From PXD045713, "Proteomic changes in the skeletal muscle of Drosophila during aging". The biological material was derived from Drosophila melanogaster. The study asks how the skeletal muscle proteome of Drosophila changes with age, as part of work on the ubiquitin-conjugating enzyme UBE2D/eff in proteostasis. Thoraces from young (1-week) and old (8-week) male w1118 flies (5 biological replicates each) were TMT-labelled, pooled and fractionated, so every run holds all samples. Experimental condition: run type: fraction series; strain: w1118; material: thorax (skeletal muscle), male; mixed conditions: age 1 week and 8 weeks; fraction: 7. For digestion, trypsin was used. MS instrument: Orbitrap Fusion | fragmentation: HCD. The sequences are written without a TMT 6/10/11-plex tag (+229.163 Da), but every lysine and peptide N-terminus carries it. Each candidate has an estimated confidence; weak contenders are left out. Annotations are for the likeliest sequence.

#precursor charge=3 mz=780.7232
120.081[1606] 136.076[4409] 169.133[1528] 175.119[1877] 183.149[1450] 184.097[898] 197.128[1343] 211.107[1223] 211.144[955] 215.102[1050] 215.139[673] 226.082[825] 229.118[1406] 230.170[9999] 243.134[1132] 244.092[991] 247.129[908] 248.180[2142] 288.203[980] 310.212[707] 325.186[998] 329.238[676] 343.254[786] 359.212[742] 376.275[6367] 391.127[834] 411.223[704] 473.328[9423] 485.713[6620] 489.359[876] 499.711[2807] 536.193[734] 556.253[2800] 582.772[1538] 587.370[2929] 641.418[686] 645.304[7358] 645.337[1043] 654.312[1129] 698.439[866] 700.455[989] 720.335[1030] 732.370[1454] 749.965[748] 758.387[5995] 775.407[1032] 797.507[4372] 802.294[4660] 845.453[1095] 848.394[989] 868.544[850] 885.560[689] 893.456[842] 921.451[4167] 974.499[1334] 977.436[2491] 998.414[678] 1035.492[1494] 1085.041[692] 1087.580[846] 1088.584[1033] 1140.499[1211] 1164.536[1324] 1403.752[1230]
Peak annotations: 175.119 = y1; 288.203 = y2; 645.337 = y5; 732.370 = y6; 845.453 = y7; 974.499 = y8; 1087.580 = y9; 720.335 = b5; 848.394 = b6; 977.436 = b7; 1140.499 = b8; 136.076 = imm(Y); 230.170 = whole tag; 1088.584 = y9 13C
Putative peptide: SDSSNQEYIIELSPMEIR
Chance of being right: 90%
Not ruled out: none
Modified residues: only the fixed ones; Formula: C97[13C]4H163N24[15N]O36S; Theoretical neutral mass: 2339.1518 Da; Precursor error: -1.7 ppm; Share of listed intensity explained: 23%; Cleavages seen: 11 of 17; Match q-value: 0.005; Source protein: Alpha-mannosidase (LManII, Q8IPB7); Residues: 1054-1071; Organism: Drosophila melanogaster; Residues whose order the peaks leave open: S1-N5, P14-E16